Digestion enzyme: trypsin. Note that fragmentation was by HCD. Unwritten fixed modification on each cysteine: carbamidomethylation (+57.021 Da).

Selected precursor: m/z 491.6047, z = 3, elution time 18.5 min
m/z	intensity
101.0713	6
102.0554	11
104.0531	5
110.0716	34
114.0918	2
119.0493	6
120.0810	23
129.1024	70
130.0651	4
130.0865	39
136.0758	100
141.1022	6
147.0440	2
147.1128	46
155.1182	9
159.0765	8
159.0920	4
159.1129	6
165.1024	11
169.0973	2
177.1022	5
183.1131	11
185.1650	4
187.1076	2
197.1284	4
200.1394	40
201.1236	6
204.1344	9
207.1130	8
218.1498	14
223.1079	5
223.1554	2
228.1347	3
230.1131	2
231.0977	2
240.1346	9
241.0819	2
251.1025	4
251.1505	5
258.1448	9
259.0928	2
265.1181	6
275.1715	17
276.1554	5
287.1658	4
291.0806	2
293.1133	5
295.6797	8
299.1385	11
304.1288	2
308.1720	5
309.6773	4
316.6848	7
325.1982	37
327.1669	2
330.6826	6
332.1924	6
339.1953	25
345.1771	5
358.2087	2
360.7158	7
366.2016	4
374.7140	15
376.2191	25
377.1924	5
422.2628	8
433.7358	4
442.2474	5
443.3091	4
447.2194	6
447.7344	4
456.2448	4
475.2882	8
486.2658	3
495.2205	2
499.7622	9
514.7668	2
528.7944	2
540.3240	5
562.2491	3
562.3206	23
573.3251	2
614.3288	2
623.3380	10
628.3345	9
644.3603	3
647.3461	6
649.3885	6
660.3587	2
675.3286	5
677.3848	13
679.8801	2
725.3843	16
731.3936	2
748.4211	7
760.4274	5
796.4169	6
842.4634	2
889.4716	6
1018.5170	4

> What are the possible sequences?
NLVRGHAYSVTGAK (99%)

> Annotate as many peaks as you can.
ion	m/z
y1	147.1128
y2	218.1498
y3	275.1715
y4	376.2191
y5	475.2882
y6	562.3206
y7	725.3843
y8	796.4169
y12(2+)	623.3380
y13(2+)	679.8801
b2	228.1347
b5	540.3240
b6	677.3848
b6(2+)	339.1953
b7	748.4211
b7(2+)	374.7140
b8(2+)	456.2448
b9(2+)	499.7622
b12(2+)	628.3345
y1-18	129.1024
y1-17	130.0865
y2-17	201.1236
y3-17	258.1448
y4-18	358.2087
y12-18(2+)	614.3288
b6-17	660.3587
b6-17(2+)	330.6826
b7-17	731.3936
b7-17(2+)	366.2016
b8-17(2+)	447.7344
a2	200.1394
a6	649.3885
int TG	159.0765
int SV-28	159.1129
int SV-18	169.0973
int SV	187.1076
int YS-28	223.1079
int TGA	230.1131
int YS	251.1025
int SVTG	345.1771
Imm-H	110.0716
Imm-Y	136.0758
Likely co-fragmented peptide: YYEEELERTNK [z=3] - y5 647.3461, y6 760.4274, y7 889.4716, y8 1018.5170